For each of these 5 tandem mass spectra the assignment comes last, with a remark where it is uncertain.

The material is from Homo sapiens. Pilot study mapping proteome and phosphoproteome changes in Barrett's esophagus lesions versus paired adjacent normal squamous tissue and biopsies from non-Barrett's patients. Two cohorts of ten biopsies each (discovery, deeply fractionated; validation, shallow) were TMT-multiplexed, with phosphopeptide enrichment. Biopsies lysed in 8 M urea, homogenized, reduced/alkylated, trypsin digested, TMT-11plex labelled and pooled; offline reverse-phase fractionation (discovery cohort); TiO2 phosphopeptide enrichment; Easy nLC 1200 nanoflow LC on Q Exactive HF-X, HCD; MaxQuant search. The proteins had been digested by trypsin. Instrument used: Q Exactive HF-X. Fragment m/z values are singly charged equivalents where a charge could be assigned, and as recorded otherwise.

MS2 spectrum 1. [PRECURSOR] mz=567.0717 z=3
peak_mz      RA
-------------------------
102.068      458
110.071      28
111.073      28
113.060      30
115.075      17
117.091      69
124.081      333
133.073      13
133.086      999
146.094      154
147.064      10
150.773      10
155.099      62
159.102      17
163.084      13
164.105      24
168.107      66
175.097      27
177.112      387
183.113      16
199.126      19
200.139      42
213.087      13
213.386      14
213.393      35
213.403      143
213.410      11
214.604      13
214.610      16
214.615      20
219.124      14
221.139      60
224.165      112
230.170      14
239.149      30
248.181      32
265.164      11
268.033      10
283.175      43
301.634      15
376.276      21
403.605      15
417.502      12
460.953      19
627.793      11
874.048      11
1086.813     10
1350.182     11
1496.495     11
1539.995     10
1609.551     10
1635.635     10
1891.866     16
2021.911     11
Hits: not identified
Neutral mass: 1698.193 Da

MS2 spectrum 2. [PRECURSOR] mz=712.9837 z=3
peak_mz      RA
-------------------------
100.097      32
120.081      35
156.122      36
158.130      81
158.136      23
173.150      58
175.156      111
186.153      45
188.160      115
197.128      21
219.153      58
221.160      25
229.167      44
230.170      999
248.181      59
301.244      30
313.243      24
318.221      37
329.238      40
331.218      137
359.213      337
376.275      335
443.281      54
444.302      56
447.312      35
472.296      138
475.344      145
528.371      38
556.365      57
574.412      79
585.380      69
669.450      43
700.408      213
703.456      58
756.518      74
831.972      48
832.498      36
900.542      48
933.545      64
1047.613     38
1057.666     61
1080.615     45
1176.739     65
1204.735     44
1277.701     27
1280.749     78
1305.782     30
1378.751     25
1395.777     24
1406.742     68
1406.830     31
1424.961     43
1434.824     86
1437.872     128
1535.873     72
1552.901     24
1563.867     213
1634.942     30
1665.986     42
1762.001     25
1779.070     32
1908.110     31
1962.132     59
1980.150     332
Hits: unassigned
Neutral mass: 2135.929 Da

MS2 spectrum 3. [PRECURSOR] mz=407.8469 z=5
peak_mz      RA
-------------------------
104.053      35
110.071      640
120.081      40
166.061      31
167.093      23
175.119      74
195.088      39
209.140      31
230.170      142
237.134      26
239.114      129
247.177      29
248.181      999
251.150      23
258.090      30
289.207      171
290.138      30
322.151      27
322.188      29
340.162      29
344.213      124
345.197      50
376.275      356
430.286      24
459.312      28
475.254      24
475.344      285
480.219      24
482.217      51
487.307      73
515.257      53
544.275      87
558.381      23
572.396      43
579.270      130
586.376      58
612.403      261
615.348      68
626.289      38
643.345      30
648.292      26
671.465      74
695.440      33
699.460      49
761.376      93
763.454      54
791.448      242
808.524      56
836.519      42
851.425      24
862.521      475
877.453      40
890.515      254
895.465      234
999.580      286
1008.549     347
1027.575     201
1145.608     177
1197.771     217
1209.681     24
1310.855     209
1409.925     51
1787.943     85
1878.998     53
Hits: no peptide assigned
Neutral mass: 2034.198 Da

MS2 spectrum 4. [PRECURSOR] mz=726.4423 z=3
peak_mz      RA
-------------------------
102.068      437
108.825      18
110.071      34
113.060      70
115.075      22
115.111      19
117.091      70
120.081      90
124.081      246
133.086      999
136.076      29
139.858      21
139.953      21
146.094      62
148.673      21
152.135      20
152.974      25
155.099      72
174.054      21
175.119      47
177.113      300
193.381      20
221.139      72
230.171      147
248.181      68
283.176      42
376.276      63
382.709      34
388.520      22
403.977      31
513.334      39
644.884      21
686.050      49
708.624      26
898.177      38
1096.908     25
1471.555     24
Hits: no peptide assigned
Neutral mass: 2176.305 Da

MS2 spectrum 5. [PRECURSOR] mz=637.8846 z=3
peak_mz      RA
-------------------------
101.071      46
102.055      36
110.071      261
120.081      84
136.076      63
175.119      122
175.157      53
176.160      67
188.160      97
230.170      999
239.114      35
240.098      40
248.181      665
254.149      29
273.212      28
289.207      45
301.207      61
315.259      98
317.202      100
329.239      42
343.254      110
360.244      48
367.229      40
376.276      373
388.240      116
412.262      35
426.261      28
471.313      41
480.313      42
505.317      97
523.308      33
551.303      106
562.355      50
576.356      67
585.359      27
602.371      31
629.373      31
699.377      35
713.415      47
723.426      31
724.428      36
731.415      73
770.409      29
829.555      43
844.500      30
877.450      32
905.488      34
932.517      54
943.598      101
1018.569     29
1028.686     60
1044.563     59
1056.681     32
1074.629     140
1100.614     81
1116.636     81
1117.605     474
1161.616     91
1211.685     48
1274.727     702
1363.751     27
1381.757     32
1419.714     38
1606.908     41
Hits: not identified
Neutral mass: 1910.632 Da